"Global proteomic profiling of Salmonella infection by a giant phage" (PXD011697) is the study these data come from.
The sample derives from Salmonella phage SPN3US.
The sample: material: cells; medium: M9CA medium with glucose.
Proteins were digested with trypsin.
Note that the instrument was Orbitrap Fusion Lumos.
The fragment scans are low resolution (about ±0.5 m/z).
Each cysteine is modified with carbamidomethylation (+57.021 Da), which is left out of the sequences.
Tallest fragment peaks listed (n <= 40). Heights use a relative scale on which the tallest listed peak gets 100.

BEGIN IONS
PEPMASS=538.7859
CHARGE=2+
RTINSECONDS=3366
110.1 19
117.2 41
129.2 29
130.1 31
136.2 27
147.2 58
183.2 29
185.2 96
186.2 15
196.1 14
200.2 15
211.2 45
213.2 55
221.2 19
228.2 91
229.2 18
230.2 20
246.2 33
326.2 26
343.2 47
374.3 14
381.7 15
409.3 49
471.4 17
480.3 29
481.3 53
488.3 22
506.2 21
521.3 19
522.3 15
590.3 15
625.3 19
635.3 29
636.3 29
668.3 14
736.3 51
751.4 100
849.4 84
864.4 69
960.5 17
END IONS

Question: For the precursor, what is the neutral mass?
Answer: 1075.557 Da [(m/z − 1.00728) × 2].

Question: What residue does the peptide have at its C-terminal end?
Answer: Lysine [K].

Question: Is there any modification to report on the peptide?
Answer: No modifications to list.

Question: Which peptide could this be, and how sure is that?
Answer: DPLDNIYVK
Est. probability: 0.99
Other candidates: none in contention

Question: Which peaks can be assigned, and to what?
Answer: 751.4 y6 | 185.2 a2 | 228.2 y2-H2O | 864.4 y7 | 147.2 y1 | 213.2 b2 | 481.3 y8^2 | 409.3 y3 | 246.2 y2 | 130.1 y1-NH3 | 636.3 y5 | 129.2 y1-H2O | 136.2 imm. Y | 326.2 b3 | 522.3 y4 | 668.3 b6

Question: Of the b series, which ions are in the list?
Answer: b2, b3 and b6.

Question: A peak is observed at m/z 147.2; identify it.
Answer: Assignment for m/z 147.2: y1, i.e. the last residue (K), charge 1+.

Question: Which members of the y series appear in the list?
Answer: y1, y2, y3, y4, y5, y6, y7 and y8.